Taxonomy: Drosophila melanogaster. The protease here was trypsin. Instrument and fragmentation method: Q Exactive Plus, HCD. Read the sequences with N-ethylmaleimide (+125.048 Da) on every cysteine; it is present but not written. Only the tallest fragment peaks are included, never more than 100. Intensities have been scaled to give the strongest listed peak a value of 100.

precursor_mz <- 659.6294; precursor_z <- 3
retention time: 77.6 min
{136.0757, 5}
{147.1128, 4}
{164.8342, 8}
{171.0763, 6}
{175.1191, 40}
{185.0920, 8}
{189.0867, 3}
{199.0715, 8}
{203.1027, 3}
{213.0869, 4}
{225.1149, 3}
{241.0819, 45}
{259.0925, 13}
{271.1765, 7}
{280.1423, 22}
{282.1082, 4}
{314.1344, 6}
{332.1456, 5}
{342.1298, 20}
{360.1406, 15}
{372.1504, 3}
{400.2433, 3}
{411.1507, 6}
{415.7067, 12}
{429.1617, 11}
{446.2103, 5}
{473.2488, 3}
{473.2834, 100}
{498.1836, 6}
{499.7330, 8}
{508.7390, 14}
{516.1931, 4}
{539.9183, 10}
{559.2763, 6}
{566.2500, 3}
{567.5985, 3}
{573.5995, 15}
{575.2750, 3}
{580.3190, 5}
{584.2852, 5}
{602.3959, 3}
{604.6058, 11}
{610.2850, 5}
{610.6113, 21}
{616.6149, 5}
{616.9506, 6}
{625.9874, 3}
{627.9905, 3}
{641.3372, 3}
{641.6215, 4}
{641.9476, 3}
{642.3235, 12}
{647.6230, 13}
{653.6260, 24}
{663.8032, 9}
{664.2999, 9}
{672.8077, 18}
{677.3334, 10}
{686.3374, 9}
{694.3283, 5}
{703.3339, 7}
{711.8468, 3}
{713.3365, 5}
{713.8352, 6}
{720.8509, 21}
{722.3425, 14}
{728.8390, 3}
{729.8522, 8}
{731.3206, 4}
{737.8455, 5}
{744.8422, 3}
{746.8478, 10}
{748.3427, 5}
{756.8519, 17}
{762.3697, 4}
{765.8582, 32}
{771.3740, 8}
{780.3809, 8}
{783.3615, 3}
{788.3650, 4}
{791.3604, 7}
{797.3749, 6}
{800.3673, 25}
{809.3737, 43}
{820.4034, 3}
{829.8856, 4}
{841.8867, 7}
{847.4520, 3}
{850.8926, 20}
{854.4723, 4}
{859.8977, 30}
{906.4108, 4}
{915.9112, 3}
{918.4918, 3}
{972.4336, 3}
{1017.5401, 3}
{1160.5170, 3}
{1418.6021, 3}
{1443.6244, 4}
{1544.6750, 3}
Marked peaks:
175.12,y1
559.28,y3
280.14,y3^2
415.71,y5^2
508.74,y7^2
566.25,y8^2
672.81,y10^2
722.34,y11^2
765.86,y12^2
809.37,y13^2
539.92,y13^3
859.90,y14^2
573.60,y14^3
616.61,y15^3
259.09,b2
360.14,b3
1418.60,b13
499.73,y7-H2O^2
663.80,y10-H2O^2
664.30,y10-NH3^2
713.34,y11-H2O^2
713.84,y11-NH3^2
756.85,y12-H2O^2
800.37,y13-H2O^2
850.89,y14-H2O^2
915.91,y15-NH3^2
241.08,b2-H2O
342.13,b3-H2O
429.16,b4-H2O
516.19,b5-H2O
332.15,a3
653.63,precursor-H2O^3
171.08,int(TS-H2O)
189.09,int(TS)
616.95,y15^3 iso1
Best hit: [+42.0106]-SETSSVNVDADRDCRR
Assignment confidence: 0.99
Elemental formula: C76H125N27O33S; Theoretical neutral mass: 1975.8654 Da; Error: +0.5 ppm; Intensity explained: 53%; Bond coverage: 11 of 15; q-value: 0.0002; Stretches of unproven order: N7-V8, A10-D11, R12-D13, C14-R15